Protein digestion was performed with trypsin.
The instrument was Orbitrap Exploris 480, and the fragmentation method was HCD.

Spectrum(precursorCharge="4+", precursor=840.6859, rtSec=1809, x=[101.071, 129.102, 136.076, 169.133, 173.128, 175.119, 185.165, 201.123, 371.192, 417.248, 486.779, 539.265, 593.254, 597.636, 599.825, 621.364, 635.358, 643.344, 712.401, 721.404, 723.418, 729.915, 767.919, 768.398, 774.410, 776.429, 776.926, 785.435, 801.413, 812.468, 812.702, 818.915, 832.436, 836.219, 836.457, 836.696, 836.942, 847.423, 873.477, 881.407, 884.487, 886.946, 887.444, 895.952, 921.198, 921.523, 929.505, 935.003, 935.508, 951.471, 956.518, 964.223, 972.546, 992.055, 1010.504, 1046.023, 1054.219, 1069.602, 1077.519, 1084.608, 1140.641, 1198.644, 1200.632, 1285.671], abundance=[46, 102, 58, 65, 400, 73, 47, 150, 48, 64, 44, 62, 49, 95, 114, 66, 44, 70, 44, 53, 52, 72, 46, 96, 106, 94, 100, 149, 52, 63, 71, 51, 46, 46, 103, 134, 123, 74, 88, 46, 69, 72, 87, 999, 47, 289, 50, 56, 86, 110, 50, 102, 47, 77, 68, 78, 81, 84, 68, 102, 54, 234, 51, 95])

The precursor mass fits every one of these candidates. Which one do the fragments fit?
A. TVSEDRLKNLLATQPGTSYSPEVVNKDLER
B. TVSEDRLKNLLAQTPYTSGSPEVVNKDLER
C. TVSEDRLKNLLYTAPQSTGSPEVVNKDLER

A; TVSEDRLKNLLATQPGTSYSPEVVNKDLER.

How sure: 0.90
Annotated peaks:
  175.119 y1+
  417.248 y3+
  774.410 y6+
  873.477 y7+
  972.546 y8+
  486.779 y8++
  1198.644 y10+
  599.825 y10++
  1285.671 y11+
  643.344 y11++
  768.398 y13++
  818.915 y14++
  847.423 y15++
  895.952 y16++
  597.636 y16+++
  1010.504 y18++
  1046.023 y19++
  201.123 b2+
  801.413 b7+
  929.505 b8+
  635.358 b11++
  721.404 b13++
  785.435 b14++
  956.518 b18++
  886.946 y16-H2O++
  887.444 y16-NH3++
  951.471 y17-NH3++
  712.401 b13-H2O++
  776.429 b14-H2O++
  776.926 b14-NH3++
  173.128 a2+
  593.254 int(PGTSYS)
  101.071 immonium Q
  136.076 immonium Y